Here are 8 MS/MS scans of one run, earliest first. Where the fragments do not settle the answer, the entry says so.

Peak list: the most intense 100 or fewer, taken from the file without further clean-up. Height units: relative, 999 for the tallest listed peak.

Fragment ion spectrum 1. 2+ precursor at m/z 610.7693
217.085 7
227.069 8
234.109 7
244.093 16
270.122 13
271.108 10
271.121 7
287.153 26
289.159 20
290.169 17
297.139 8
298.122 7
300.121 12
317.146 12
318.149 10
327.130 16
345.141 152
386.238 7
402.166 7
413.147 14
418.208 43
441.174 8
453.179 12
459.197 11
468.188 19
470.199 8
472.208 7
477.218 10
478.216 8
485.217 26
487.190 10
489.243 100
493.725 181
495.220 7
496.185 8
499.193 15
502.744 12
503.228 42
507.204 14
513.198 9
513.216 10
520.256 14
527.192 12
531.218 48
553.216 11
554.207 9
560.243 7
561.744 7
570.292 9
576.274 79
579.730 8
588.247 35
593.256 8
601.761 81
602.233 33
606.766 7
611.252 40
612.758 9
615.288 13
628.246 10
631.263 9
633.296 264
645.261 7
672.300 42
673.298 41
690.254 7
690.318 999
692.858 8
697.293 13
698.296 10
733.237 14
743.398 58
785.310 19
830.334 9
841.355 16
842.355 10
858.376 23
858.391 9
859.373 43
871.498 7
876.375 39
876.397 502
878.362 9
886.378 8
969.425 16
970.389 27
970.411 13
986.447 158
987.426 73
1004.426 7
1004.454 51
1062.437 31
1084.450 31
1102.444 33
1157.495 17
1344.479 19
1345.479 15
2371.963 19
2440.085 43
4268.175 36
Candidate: TDQWGGSAENR
Certainty: very strong
Formula: C49H73N17O20; Share of listed intensity explained: 72%; Cleavages seen: 9 of 10; Precursor neutral mass: 1219.524 Da
Matched peaks:
b2: 217.085
internal DQ: 244.093
y2: 289.159
b3-H2O: 327.130
b3: 345.141
y3: 418.208
y4: 489.243
y9-H2O²⁺: 493.725
a4: 503.228
b4: 531.218
y10²⁺: 560.243
y5: 576.274
b5: 588.247
prec-H2O²⁺: 601.761
y6-H2O: 615.288
y6: 633.296
b6: 645.261
y7-H2O: 672.300
y7: 690.318
y8-H2O: 858.391
y8-NH3: 859.373
y8: 876.397
y9-H2O: 986.447
y9-NH3: 987.426
y9: 1004.454

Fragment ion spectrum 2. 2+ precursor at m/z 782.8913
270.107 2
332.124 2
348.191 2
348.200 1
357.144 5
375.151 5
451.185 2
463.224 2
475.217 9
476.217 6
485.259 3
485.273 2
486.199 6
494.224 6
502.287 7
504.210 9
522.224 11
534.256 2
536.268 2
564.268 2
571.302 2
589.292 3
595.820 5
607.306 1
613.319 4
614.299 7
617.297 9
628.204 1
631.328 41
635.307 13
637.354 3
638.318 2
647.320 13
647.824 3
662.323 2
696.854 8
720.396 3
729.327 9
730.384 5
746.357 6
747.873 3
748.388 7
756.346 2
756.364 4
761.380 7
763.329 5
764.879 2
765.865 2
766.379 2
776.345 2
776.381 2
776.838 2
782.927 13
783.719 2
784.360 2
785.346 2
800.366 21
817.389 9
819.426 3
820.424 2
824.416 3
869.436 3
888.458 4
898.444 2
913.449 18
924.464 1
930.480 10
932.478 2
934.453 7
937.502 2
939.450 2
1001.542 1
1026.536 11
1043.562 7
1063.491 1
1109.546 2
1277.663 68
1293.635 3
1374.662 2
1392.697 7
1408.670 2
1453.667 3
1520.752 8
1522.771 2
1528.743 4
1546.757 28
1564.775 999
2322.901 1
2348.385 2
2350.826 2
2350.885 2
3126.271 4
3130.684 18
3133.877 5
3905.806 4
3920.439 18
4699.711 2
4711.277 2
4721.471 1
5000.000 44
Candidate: ATDSFIIADEGNRR
Certainty: strong
Formula: C65H105N21O24; Share of listed intensity explained: 82%; Cleavages seen: 9 of 13; Precursor neutral mass: 1563.768 Da
Matched peaks:
b3-H2O: 270.107
b4-H2O: 357.144
b4: 375.151
y4-NH3: 485.259
a5: 494.224
y4: 502.287
b5-H2O: 504.210
b5: 522.224
y10²⁺: 595.820
y5-H2O: 613.319
y5-NH3: 614.299
b6-H2O: 617.297
y5: 631.328
b6: 635.307
y12²⁺: 696.854
a7: 720.396
y6-NH3: 729.327
b7-H2O: 730.384
y6: 746.357
b7: 748.388
y7-NH3: 800.366
y7: 817.389
b8: 819.426
b8 iso1: 820.424
y8-NH3: 913.449
y8: 930.480
b9: 934.453
y9-NH3: 1026.536
y9: 1043.562
b10: 1063.491
y11: 1277.663
y12-H2O: 1374.662
y12: 1392.697
prec: 1564.775

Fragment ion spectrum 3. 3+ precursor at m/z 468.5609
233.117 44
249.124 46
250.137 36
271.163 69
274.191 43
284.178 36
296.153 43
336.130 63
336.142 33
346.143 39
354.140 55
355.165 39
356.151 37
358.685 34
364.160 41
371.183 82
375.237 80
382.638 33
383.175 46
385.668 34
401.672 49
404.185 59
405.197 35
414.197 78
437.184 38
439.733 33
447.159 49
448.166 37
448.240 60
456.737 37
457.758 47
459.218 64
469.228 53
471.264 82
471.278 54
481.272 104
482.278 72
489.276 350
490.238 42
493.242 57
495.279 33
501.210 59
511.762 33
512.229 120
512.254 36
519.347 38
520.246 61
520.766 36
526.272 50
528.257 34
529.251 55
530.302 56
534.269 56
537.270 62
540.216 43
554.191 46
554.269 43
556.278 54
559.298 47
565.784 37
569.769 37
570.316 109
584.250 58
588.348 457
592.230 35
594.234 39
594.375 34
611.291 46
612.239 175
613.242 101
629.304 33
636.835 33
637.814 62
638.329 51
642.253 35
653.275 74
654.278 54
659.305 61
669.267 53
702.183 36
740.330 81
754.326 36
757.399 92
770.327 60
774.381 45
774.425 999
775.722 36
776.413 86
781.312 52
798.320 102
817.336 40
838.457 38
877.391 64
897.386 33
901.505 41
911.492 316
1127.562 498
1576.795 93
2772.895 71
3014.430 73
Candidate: EFSEHWVNTVR
Certainty: very strong
Formula: C63H90N18O19; Share of listed intensity explained: 49%; Cleavages seen: 9 of 10; Precursor neutral mass: 1402.661 Da
Matched peaks:
a2: 249.124
y2: 274.191
internal SEH-H2O: 336.130
b3-H2O: 346.143
internal SEH: 354.140
y3: 375.237
y4-H2O: 471.264
y4: 489.276
internal FSEH: 501.210
y8-H2O²⁺: 511.762
y8-NH3²⁺: 512.254
y8²⁺: 520.766
y5: 588.348
b5-H2O: 612.239
b5-H2O iso1: 613.242
y10-NH3²⁺: 629.304
y10²⁺: 637.814
y6-NH3: 757.399
y6: 774.425
b6-H2O: 798.320
b7-H2O: 897.386
y7: 911.492
y9: 1127.562

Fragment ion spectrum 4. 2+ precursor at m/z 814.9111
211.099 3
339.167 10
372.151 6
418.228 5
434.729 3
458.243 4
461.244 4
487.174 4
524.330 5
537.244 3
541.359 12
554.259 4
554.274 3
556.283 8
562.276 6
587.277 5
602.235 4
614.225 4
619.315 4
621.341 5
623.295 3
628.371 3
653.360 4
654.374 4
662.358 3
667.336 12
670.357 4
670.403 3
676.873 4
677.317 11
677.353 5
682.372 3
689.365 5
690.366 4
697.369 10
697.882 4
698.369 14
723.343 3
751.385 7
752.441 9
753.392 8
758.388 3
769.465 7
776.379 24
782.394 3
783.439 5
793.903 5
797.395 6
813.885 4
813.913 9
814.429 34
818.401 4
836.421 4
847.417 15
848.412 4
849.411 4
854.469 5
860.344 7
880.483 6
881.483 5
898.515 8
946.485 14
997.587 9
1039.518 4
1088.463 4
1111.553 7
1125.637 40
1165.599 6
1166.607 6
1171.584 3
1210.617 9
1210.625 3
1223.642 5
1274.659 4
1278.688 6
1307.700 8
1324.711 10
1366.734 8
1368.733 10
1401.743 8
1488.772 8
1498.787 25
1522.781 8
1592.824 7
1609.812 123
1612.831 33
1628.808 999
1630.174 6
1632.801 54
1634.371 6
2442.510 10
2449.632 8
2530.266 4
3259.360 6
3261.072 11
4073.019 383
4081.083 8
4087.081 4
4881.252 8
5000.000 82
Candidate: EMQDQVEVEIRPR
Certainty: weak
Precursor neutral mass: 1627.808 Da
Matched peaks:
y4-NH3: 524.330
y4: 541.359
b5-H2O: 614.225
y5-NH3: 653.360
y5: 670.403
y6-NH3: 752.441
y6: 769.465
b7: 860.344
y7-H2O: 880.483
y7-H2O iso1: 881.483
y7: 898.515
y8: 997.587
b9: 1088.463
y9: 1125.637
y10-NH3: 1223.642
y11: 1368.733
prec: 1628.808

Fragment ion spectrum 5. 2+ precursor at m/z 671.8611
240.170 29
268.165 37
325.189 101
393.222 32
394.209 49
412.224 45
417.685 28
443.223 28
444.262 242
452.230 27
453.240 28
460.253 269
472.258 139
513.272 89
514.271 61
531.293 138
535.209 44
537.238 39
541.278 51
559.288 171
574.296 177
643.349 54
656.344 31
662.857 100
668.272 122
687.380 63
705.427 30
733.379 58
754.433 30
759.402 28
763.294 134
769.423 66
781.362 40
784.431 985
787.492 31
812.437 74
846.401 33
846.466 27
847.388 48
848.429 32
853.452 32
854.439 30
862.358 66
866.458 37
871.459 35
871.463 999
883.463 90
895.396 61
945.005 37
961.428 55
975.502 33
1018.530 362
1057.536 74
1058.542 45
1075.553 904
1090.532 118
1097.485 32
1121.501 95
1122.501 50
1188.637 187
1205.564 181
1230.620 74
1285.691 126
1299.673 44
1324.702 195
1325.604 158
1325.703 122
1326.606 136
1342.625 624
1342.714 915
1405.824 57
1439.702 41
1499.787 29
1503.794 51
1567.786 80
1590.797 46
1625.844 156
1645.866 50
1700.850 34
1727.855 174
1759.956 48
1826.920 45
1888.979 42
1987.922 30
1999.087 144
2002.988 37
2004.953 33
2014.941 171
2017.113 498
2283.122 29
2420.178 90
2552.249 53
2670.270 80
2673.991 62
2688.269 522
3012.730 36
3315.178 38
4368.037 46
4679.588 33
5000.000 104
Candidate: GPIGFSPINPSTR
Certainty: very strong
Formula: C60H95N17O18; Share of listed intensity explained: 51%; Cleavages seen: 9 of 12; Precursor neutral mass: 1341.708 Da
Matched peaks:
a3: 240.170
b3: 268.165
b4: 325.189
y4-NH3: 443.223
a5: 444.262
y4: 460.253
b5: 472.258
a6: 531.293
b6-H2O: 541.278
b6: 559.288
y5: 574.296
y12²⁺: 643.349
b7: 656.344
prec-H2O²⁺: 662.857
y6: 687.380
b8: 769.423
y7: 784.431
y8-H2O: 853.452
y8-NH3: 854.439
y8: 871.463
b9: 883.463
y9: 1018.530
y10-H2O: 1057.536
y10-H2O iso1: 1058.542
y10: 1075.553
y11: 1188.637
y12: 1285.691
prec: 1342.714

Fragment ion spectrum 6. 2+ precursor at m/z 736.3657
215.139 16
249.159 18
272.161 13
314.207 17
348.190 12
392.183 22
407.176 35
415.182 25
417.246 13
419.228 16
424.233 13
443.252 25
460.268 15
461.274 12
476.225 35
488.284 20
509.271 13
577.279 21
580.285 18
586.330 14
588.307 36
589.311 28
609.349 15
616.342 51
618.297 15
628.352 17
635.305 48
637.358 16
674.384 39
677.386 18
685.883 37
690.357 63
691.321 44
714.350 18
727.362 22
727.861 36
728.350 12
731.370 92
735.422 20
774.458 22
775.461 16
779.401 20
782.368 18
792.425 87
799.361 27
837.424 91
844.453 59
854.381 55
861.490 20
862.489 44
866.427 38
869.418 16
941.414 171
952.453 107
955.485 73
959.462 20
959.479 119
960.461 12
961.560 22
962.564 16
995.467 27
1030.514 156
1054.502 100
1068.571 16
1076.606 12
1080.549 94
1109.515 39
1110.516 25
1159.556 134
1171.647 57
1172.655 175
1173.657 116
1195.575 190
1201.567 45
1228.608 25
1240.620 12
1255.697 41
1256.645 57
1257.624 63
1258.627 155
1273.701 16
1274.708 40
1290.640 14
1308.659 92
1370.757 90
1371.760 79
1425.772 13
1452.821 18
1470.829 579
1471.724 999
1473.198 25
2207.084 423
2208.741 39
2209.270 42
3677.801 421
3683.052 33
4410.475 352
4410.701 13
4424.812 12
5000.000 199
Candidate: YLDKDFTLWDR
Certainty: strong
Formula: C69H98N16O20; Share of listed intensity explained: 26%; Cleavages seen: 7 of 10; Precursor neutral mass: 1470.717 Da
Matched peaks:
a2: 249.159
b3: 392.183
y3: 476.225
b5: 635.305
y5: 690.357
prec-H2O²⁺: 727.362
prec-H2O²⁺ iso1: 727.861
b6: 782.368
y6: 837.424
y7: 952.453
y8: 1080.549
y9: 1195.575
y10-H2O: 1290.640
y10: 1308.659
prec: 1471.724
Likely interfering peptide: ASIFLSYNEC[+57.0215]LR (2+, m/z 736.87): b3 272.161, b4 419.228, y4 577.279, y5 691.321, y6 854.381, y7 941.414, y8 1054.502, y9 1201.567

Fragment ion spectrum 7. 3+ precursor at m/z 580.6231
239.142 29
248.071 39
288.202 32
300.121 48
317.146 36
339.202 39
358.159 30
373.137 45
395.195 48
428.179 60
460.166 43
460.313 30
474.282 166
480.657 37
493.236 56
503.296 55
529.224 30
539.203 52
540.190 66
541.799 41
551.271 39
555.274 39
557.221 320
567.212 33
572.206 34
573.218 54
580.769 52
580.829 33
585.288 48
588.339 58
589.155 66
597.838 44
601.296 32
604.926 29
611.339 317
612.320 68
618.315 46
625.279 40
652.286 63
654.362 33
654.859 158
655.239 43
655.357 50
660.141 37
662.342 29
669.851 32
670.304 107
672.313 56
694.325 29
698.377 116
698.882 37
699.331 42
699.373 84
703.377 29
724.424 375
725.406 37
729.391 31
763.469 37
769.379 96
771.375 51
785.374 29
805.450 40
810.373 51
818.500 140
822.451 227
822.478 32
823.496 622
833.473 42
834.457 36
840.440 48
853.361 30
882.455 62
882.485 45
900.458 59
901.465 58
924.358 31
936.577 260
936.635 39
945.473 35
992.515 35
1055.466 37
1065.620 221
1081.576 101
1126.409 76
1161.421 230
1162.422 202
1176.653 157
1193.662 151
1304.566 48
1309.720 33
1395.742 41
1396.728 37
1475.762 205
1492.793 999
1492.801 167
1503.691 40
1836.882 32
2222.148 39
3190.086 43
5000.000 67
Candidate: SC[+57.0215]PSDQEIVLHWIR
Certainty: very strong
Formula: C76H118N22O23S; Share of listed intensity explained: 53%; Cleavages seen: 11 of 13; Precursor neutral mass: 1738.847 Da
Matched peaks:
b2: 248.071
y2: 288.202
internal PSD: 300.121
internal DQE: 373.137
internal PSDQ: 428.179
internal SDQE: 460.166
y3: 474.282
internal PSDQE: 557.221
y9-H2O²⁺: 588.339
y4: 611.339
b11-NH3²⁺: 625.279
y10²⁺: 654.859
y10²⁺ iso1: 655.357
internal PSDQEI: 670.304
y11²⁺: 698.377
y11²⁺ iso1: 698.882
y5: 724.424
y6: 823.496
y7: 936.577
y8: 1065.620
y9-NH3: 1176.653
y9: 1193.662
y11: 1395.742
y12-NH3: 1475.762
y12: 1492.793

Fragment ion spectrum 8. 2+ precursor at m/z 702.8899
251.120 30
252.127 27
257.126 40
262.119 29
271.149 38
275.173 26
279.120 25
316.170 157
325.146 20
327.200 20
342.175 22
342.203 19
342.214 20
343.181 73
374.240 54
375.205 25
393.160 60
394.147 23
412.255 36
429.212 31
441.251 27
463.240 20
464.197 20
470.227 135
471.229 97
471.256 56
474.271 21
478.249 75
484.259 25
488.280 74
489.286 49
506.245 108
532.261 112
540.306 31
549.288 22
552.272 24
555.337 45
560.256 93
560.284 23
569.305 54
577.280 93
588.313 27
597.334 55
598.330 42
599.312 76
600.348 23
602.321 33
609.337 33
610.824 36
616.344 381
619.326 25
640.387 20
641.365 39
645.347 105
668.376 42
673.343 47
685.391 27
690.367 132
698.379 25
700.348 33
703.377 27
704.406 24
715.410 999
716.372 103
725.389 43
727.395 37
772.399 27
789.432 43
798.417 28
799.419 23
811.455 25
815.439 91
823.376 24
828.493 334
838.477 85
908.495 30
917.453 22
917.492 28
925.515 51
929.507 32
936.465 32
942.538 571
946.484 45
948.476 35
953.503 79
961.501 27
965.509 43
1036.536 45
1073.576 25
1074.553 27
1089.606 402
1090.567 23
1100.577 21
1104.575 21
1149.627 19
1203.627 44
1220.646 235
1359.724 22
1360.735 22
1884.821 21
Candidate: AIMFNIVQNVQK
Certainty: very strong
Formula: C63H105N17O17S; Share of listed intensity explained: 62%; Cleavages seen: 9 of 11; Precursor neutral mass: 1403.765 Da
Matched peaks:
internal FN: 262.119
y2: 275.173
b3: 316.170
internal VQN: 342.175
y3: 374.240
internal FNI: 375.205
internal MFN: 393.160
b4: 463.240
y4-NH3: 471.256
internal FNIV: 474.271
y4: 488.280
y4 iso1: 489.286
internal IMFN: 506.245
a5: 549.288
b5-NH3: 560.256
b5: 577.280
y5-NH3: 599.312
y10²⁺: 610.824
y5: 616.344
b6-NH3: 673.343
b6: 690.367
y6-NH3: 698.379
y6: 715.410
b7-NH3: 772.399
b7: 789.432
y7: 828.493
b8: 917.492
y8-NH3: 925.515
y8: 942.538
y9: 1089.606
y10-NH3: 1203.627
y10: 1220.646

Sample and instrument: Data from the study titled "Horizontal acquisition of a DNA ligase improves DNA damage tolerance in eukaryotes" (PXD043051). The sample is from Adineta vaga. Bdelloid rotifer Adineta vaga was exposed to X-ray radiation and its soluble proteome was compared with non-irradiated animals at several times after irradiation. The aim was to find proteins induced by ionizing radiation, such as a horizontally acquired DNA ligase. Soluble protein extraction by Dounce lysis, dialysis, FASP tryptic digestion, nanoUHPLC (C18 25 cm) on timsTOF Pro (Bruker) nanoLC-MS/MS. The sample: material: whole animal soluble protein extract. enzyme=trypsin. Spectra were acquired on timsTOF Pro.